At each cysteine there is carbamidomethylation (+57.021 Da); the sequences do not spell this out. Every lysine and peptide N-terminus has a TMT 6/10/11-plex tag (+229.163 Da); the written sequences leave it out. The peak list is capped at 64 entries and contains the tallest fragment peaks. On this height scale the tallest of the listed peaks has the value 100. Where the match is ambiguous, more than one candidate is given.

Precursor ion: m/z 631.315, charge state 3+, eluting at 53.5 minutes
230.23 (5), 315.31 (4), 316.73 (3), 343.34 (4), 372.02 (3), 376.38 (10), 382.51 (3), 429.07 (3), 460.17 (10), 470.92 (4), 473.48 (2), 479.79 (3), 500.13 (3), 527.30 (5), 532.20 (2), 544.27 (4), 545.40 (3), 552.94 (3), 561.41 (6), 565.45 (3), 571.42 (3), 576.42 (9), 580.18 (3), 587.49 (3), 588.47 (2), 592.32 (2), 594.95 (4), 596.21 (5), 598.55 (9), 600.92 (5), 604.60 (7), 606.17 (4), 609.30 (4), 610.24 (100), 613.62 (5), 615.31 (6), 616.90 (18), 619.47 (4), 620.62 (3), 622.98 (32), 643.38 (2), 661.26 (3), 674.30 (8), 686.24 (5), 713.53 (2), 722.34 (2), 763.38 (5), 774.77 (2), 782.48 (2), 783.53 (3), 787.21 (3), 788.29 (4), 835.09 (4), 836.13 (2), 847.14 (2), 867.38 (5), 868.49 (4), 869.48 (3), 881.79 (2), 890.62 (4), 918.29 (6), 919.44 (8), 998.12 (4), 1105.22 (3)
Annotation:
ion	m/z
y_10++ or b_9++	610.24
What it could be:
#1 SVEQDSTELFTNHR 45%
#2 anything else 55%
Neutral mass: 1890.923 Da

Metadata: The sample comes from Homo sapiens. Sample details: run type: fraction series; material: hiPSC-derived pancreatic endocrine cells and adult pancreatic islets (mixed in TMT pool); extract: basic pH reversed-phase peptide fraction. enzyme=trypsin. These are CID spectra acquired on Orbitrap Fusion. Low-resolution MS/MS; allow 0.5 m/z on fragment masses.